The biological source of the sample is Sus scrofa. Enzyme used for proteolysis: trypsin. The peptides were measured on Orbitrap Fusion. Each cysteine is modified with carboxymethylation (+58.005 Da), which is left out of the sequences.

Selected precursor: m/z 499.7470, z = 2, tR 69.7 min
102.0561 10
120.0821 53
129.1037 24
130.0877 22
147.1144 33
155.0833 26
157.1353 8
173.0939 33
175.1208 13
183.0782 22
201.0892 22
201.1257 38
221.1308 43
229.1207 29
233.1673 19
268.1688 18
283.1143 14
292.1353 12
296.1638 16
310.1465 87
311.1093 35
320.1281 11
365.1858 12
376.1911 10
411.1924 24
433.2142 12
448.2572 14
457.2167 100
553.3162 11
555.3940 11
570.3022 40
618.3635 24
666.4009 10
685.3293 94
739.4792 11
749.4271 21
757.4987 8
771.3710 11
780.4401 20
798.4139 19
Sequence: EAIDIFM[Dioxidation]K, 90%
Chemical formula: C44H71N9O15S; Precursor error: +0.4 ppm; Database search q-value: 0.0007; Measured neutral mass: 997.479 Da; Residues whose order the peaks leave open: E1-A2
Peak annotations: 102.0561 (a1), 120.0821 (imm F), 129.1037 (y1-H2O), 130.0877 (y1-NH3), 147.1144 (y1), 173.0939 (a2), 183.0782 (b2-H2O), 201.0892 (b2), 201.1257 (internal ID-CO), 229.1207 (internal ID), 283.1143 (internal FM[Dioxidation]-CO), 292.1353 (y2-H2O), 296.1638 (b3-H2O), 310.1465 (y2), 311.1093 (internal FM[Dioxidation]), 376.1911 (internal DIF), 411.1924 (b4-H2O), 457.2167 (y3), 570.3022 (y4), 685.3293 (y5), 798.4139 (y6)